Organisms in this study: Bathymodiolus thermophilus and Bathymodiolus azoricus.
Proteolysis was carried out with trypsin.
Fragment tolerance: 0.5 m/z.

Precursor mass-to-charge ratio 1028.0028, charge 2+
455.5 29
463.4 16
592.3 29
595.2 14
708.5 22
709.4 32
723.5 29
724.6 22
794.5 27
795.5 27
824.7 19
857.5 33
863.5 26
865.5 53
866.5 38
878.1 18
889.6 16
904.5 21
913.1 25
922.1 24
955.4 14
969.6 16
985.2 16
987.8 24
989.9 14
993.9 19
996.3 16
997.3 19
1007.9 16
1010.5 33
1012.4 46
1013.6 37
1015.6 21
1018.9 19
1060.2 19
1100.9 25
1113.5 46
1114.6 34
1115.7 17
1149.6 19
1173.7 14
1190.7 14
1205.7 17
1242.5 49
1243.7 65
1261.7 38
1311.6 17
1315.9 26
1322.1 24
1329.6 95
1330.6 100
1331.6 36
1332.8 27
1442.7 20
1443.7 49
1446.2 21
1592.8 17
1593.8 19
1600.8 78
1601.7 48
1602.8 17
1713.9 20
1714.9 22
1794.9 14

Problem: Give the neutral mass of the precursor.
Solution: 2053.991 Da, from (m/z − 1.00728) × 2.

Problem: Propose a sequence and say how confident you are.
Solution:
1. VNQIGTLSETFAAMEMANK 99%

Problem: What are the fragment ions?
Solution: 1330.6 = y12+ isotope, 1329.6 = y12+, 1600.8 = y15+, 1243.7 = b12-H2O+, 865.5 = y8+, 1242.5 = y11+, 1601.7 = y15+ isotope, 1113.5 = y10+, 1012.4 = y9+, 1261.7 = b12+, 1013.6 = y9+ isotope, 1114.6 = y10+ isotope, 857.5 = y16++, 709.4 = b7-NH3+, 592.3 = y5+, 723.5 = y6+, 794.5 = y7+, 1332.8 = b13+, 708.5 = b7-H2O+, 1714.9 = y16+ isotope, 1015.6 = a10+, 1442.7 = y13+, 1713.9 = y16+, 1018.9 = precursor-H2O++, 1593.8 = b15+ isotope, 1592.8 = b15+, 1311.6 = y12-H2O+, 463.4 = y4+, 1173.7 = b11-NH3+, 1190.7 = b11+, 1794.9 = b17+

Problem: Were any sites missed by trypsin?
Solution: None.